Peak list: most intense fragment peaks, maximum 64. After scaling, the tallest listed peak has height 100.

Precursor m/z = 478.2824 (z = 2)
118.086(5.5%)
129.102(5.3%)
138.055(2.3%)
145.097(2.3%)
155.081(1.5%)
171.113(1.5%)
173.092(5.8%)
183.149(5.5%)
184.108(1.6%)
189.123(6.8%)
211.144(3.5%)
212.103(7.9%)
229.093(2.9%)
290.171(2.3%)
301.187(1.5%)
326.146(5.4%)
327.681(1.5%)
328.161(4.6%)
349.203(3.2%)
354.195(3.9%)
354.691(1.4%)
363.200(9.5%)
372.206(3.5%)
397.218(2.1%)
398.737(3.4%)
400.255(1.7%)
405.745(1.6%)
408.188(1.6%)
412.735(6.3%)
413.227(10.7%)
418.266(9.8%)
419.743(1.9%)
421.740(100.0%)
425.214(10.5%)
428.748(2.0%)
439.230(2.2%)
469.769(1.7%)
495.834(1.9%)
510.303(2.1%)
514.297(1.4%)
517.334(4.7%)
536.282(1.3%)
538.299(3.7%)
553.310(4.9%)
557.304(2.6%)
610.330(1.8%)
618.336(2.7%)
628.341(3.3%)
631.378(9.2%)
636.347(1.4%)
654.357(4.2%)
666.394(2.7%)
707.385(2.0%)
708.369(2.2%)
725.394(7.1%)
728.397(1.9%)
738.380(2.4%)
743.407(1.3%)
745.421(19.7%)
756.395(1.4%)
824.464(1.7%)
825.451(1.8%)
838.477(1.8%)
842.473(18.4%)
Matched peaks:
| m/z | ion |
|---|---|
| 118.09 | y1 +V |
| 189.12 | y2 +A |
| 290.17 | y3 +T |
| 418.27 | y4 +K |
| 517.33 | y5 +V |
| 631.38 | y6 +N |
| 745.42 | y7 +N |
| 842.47 | y8 +P |
| 421.74 | y8^2 |
| 211.14 | b2 +IP |
| 439.23 | b4 +NN |
| 538.30 | b5 +V |
| 666.39 | b6 +K |
| 838.48 | b8 +TA |
| 419.74 | b8^2 |
| 171.11 | y2-18 |
| 400.26 | y4-18 |
| 728.40 | y7-17 |
| 824.46 | y8-18 |
| 825.45 | y8-17 |
| 412.74 | y8-18^2 |
| 413.23 | y8-17^2 |
| 183.15 | a2 |
| 510.30 | a5 |
| 469.77 | precursor-17^2 |
| 145.10 | internal TA-28 |
| 155.08 | internal TA-18 |
| 173.09 | internal TA |
| 184.11 | internal PN-28 |
| 212.10 | internal PN |
| 229.09 | internal NN |
| 301.19 | internal KTA |
| 326.15 | internal PNN |
| 328.16 | internal NNV |
| 425.21 | internal PNNV |
| 553.31 | internal PNNVK |
| 654.36 | internal PNNVKT |
Proposed peptide: IPNNVKTAV (uncertain); else LPNNVKTAV (uncertain)
I/L variants: identical fragment masses.

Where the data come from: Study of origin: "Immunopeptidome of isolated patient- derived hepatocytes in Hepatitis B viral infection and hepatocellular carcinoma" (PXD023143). The material is from Homo sapiens. The sample: extract: HLA-I bound peptides (immunoprecipitation). The peptides under study were measured in the absence of a protease digestion step. The instrument in this experiment was Orbitrap Fusion Lumos; ions were fragmented by HCD.